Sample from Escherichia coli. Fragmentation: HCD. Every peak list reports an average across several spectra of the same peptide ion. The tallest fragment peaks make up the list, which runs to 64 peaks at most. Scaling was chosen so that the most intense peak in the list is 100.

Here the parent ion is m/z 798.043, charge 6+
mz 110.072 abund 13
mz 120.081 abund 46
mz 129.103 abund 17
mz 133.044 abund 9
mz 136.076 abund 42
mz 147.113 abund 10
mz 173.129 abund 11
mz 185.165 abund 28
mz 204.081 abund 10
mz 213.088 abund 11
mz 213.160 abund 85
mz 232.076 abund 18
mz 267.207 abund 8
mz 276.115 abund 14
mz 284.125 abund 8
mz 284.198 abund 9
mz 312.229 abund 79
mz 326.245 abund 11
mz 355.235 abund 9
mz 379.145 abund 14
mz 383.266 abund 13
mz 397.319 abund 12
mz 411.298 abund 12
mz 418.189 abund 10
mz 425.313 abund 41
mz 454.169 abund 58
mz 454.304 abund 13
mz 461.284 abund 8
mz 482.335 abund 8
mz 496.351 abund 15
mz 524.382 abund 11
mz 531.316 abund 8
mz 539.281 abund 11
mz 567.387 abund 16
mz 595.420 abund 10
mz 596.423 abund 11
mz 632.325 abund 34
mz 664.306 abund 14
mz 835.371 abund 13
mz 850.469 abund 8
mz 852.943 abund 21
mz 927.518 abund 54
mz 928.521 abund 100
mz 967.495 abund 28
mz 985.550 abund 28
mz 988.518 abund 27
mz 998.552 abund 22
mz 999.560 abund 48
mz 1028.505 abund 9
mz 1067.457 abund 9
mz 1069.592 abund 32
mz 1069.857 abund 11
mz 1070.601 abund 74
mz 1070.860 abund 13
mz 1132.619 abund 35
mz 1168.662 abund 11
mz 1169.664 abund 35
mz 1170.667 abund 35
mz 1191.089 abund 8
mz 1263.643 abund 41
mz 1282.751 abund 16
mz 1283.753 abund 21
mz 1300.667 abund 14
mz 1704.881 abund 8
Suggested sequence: HSDNPLNGYSIC[+57.0215]AFPDAADKQTPDIGYMPGHLTWYFGEELKK - 90%
Elemental formula: C216H312N54O66S2 | Calculated monoisotopic mass: 4782.2159 Da | Bond coverage: 11 of 41
Annotation:
- immonium H, 110.072
- immonium F, 120.081
- y1-H2O, 129.103
- immonium C(cam), 133.044
- immonium Y, 136.076
- y1, 147.113
- b5++, 276.115
- internal-PDA, 284.125
- internal-C[+57.0215]AF, 379.145
- b8++, 418.189
- b4, 454.169
- b6, 664.306
- b8, 835.371
- y7, 850.469
- y14++, 852.943
- y17++, 1028.505
- b10-H2O, 1067.457
- y28+++, 1069.857
- y20++, 1191.089
- y10, 1300.667
- y14, 1704.881